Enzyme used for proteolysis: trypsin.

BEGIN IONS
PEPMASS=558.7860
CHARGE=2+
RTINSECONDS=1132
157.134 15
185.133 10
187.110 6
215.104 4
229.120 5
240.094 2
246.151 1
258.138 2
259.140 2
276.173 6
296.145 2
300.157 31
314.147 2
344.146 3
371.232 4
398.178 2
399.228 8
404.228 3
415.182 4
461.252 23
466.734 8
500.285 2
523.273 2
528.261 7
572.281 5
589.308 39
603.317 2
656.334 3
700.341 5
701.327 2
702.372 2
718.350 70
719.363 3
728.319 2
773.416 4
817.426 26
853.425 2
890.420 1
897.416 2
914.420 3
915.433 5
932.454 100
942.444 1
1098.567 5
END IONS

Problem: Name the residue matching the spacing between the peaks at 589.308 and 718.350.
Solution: With a residue mass of 129.043, glutamate (E) matches the gap of 129.042.

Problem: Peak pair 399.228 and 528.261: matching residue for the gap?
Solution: A residue mass of 129.043, that of glutamate (E), matches the observed gap of 129.033.

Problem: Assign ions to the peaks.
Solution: 157.134 is a2 | 185.133 is b2 | 187.110 is int. DV-CO | 215.104 is int. DV | 229.120 is int. ID | 259.140 is y2-NH3 | 276.173 is y2 | 300.157 is b3 | 314.147 is int. QGQ | 344.146 is int. DVE | 371.232 is a4 | 399.228 is b4 | 404.228 is y3 | 461.252 is y4 | 466.734 is y8^2+ | 523.273 is y9^2+ | 528.261 is b5 | 572.281 is y5-NH3 | 589.308 is y5 | 656.334 is b6 | 700.341 is y6-H2O | 701.327 is y6-NH3 | 718.350 is y6 | 719.363 is y6 iso1 | 817.426 is y7 | 914.420 is y8-H2O | 915.433 is y8-NH3 | 932.454 is y8 | 942.444 is b9

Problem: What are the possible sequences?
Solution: AIDVEQGQTR (confident)